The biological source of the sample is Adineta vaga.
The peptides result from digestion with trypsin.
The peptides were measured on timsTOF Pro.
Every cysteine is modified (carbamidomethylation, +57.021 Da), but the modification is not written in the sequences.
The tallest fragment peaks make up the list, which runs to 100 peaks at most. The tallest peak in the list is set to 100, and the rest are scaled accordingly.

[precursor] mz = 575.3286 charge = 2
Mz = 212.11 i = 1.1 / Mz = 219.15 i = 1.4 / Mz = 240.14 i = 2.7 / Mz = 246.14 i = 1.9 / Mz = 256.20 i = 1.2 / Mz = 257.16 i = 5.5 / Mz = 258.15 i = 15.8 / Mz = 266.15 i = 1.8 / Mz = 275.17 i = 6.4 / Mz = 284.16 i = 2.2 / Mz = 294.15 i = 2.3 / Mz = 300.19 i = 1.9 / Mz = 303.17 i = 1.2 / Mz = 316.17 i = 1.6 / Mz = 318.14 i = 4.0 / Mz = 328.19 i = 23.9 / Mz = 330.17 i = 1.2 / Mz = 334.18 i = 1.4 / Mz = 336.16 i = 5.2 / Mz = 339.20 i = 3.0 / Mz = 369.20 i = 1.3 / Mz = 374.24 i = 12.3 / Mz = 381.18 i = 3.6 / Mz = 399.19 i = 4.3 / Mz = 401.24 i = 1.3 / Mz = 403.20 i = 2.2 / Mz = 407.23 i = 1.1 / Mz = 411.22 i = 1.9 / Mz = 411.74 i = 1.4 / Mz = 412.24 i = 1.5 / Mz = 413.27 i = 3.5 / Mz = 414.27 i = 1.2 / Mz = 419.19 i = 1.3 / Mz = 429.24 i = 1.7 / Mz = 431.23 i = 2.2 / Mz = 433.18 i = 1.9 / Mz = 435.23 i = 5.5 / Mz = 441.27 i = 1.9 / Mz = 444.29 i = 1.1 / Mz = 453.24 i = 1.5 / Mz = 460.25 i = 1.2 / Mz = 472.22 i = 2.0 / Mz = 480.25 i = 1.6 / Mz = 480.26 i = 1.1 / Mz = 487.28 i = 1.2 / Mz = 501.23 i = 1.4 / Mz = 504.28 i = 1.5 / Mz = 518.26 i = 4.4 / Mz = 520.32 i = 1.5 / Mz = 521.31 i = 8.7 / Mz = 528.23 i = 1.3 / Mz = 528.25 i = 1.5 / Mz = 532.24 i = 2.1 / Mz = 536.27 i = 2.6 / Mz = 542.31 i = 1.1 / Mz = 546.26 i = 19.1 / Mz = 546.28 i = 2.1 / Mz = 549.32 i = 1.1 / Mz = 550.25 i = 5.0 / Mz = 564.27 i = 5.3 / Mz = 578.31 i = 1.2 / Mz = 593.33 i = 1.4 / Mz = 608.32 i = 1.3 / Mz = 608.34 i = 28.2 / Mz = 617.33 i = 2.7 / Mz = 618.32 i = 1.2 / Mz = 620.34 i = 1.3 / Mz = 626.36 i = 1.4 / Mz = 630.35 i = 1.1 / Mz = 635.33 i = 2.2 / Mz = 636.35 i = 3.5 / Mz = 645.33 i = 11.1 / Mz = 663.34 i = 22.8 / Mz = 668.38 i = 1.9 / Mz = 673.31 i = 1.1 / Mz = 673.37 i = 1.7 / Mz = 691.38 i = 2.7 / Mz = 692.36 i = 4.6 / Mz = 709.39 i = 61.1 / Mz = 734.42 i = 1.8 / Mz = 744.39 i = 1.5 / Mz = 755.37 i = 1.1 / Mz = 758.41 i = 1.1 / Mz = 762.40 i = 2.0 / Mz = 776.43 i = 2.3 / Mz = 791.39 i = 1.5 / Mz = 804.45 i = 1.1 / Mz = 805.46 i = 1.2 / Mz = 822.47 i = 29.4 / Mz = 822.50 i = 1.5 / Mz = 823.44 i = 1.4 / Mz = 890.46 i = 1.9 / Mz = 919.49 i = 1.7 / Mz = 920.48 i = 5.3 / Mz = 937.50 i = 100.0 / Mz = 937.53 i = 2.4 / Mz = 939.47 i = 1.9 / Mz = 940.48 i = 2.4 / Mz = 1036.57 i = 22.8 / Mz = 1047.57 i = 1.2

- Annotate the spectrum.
  y2-H2O = 257.16, y2-NH3 = 258.15, y2 = 275.17, a3 = 300.19, internal SFV-H2O = 316.17, b3 = 328.19, internal DIT = 330.17, internal SFV = 334.18, internal TSF = 336.16, y3 = 374.24, y7^2 = 411.74, a4 = 413.27, internal TSFV = 435.23, b4 = 441.27, y8-H2O^2 = 460.25, y4-NH3 = 504.28, y4 = 521.31, y5 = 608.34, y6-H2O = 691.38, y6-NH3 = 692.36, y6 = 709.39, b7-H2O = 758.41, b7 = 776.43, y7-H2O = 804.45, y7 = 822.47, y8-H2O = 919.49, y8-NH3 = 920.48, y8 = 937.50, y9 = 1036.57

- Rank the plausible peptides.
  IVDITSFVQK
Match probability: 99%
Other possibilities: n/a

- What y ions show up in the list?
  y2, y3, y4, y5, y6, y7, y8 and y9.

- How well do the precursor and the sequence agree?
  Error -1.3 ppm vs. calculated m/z 575.3293.

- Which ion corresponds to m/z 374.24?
  The peak at m/z 374.24 belongs to y3, i.e. the last 3 residues (VQK), charge 1+.

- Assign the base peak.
  m/z 937.50 is identified as y8, representing the last 8 residues (DITSFVQK), charge 1+.